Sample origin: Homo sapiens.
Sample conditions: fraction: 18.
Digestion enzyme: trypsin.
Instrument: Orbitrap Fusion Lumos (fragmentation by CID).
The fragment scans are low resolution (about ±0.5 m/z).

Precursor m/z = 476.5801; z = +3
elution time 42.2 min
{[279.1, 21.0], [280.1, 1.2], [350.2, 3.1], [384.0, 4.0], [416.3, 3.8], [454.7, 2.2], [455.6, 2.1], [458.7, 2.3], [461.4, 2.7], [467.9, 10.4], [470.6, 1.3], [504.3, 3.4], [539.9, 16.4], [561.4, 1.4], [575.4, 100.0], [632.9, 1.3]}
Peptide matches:
1. [TMT6plex]-EHFQHVAAPY, very likely, 85%
Modified residues: a TMT 6/10/11-plex tag on the N-terminus
Elemental formula: C64[13C]4H95N16[15N]O17
Calculated mass: 1426.7196 Da
Error: -0.8 ppm
Matched intensity: 83%
Bond coverage: 4 of 9
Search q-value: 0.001
Organism: Homo sapiens
Specificity: one end was not made by the enzyme
Stretches of unproven order: E1-H5, P9-Y10
Identified fragments: 279.1: y2 | 350.2: y3 | 454.7: b5 2+ | 504.3: b6 2+ | 539.9: b7 2+ | 575.4: b8 2+